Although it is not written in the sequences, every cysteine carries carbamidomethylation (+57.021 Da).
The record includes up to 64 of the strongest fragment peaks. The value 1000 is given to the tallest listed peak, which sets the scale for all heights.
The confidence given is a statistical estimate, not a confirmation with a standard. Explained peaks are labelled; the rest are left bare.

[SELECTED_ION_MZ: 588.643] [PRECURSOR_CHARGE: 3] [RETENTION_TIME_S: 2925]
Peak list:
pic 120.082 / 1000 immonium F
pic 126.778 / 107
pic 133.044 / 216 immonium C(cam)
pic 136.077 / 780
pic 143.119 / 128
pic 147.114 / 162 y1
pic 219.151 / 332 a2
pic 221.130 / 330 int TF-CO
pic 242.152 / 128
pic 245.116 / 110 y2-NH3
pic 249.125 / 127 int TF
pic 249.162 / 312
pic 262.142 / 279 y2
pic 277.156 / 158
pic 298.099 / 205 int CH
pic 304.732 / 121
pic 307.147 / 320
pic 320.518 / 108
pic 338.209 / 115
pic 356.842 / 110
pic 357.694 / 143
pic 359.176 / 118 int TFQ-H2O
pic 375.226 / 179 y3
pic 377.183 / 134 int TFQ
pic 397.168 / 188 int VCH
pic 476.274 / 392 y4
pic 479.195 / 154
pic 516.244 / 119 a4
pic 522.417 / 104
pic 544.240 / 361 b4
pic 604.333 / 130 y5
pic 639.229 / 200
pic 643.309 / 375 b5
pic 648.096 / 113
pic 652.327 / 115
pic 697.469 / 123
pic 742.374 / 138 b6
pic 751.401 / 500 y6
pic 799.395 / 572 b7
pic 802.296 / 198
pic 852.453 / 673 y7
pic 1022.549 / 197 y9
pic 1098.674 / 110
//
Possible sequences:
1. FVCHVVGITFQTIDK | near certain, 99%
PTMs: only the fixed ones
Molecular formula: C81H126N20O22S
Theoretical neutral mass: 1762.9076 Da
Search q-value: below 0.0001
Protein match: Eukaryotic translation initiation factor 3 subunit K (LOC113497375, A0A7E5VWI8)
Species: Trichoplusia ni
Observed mass: 1762.907 Da

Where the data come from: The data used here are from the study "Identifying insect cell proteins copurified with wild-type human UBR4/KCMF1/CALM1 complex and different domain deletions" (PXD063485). The sample was taken from Trichoplusia ni. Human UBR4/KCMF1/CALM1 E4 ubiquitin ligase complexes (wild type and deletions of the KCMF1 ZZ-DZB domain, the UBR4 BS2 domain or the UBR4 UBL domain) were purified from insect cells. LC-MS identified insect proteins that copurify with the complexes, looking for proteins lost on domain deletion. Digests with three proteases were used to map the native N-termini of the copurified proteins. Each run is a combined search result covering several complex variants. Recorded for this sample: strain: High Five cells; material: purified recombinant human UBR4/KCMF1/CALM1 complex with copurified insect proteins; extract: HisTrap affinity and size-exclusion purification. Proteins were proteolysed with trypsin. Fragmentation: HCD; instrument: Orbitrap Exploris 480.